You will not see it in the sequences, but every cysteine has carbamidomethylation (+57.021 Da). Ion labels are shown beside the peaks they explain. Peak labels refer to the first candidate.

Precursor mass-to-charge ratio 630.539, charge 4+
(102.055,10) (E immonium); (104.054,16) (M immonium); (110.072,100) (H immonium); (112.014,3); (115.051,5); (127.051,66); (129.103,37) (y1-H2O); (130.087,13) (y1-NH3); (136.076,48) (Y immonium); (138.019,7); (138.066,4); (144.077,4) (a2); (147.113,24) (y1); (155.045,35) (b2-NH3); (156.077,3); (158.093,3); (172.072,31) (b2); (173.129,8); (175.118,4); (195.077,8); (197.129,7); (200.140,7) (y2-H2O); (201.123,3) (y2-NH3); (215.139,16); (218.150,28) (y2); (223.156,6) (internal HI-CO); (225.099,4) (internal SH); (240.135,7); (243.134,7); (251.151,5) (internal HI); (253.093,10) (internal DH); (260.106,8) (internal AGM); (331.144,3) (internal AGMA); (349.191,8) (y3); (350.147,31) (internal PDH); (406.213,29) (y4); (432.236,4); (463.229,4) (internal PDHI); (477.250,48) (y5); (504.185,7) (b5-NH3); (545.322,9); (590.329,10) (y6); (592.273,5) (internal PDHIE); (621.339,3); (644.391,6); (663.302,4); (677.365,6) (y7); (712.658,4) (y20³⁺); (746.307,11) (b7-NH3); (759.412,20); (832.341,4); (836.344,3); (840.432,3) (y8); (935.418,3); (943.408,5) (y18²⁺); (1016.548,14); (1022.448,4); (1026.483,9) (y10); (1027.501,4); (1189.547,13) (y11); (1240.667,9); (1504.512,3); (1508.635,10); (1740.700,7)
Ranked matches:
1. GNPDHIEASNASHYGEYSIAGMAK, 0.99
PTMs: none
Molecular formula: C107H159N31O38S
Calculated mass: 2518.1183 Da
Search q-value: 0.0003
Protein: Glycine reductase complex selenoprotein GrdB2 (TPE_2133, S5ZPS2)
Location: 240-263
Residues the ladder does not order: G1-N2, P3-D4, H5-I6, E7-H13, G15-E16
Probable co-eluting peptide: EIEKDVIAWR, charge 2, m/z 629.84; its peaks: y1 175.118, b2 243.134, y3 432.236, y4 545.322, y5 644.391, y6 759.412, y8 1016.548

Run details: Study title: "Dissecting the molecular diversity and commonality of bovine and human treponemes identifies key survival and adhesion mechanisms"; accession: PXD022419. Proteins were subjected to digestion with trypsin. The instrument was Q Exactive.